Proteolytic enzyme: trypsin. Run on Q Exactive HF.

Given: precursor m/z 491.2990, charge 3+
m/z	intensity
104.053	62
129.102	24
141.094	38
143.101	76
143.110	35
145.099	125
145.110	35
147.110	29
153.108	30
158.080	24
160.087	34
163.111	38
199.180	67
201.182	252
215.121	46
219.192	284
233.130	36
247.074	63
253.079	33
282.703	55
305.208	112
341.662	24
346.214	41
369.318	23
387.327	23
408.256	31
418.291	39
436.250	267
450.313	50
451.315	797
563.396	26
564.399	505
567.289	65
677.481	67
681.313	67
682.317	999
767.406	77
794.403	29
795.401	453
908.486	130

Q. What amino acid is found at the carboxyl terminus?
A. K, lysine.

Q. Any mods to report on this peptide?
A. Yes. To report: an iTRAQ 8-plex tag on the N-terminus and an iTRAQ 8-plex tag on K7.

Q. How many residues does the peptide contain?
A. Residue count: 7.

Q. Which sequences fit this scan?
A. (itraq8)-MMDLLLK(itraq8) - 0.99

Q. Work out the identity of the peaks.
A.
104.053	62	imm(M)
129.102	24	n/a
141.094	38	n/a
143.101	76	n/a
143.110	35	n/a
145.099	125	n/a
145.110	35	n/a
147.110	29	n/a
153.108	30	n/a
158.080	24	n/a
160.087	34	n/a
163.111	38	n/a
199.180	67	n/a
201.182	252	n/a
215.121	46	n/a
219.192	284	n/a
233.130	36	n/a
247.074	63	int(MD)
253.079	33	n/a
282.703	55	y2++
305.208	112	intact tag
341.662	24	n/a
346.214	41	y6+++
369.318	23	n/a
387.327	23	n/a
408.256	31	a1
418.291	39	n/a
436.250	267	b1
450.313	50	n/a
451.315	797	y1
563.396	26	n/a
564.399	505	y2
567.289	65	b2
677.481	67	y3
681.313	67	n/a
682.317	999	b3
767.406	77	a4
794.403	29	n/a
795.401	453	b4
908.486	130	b5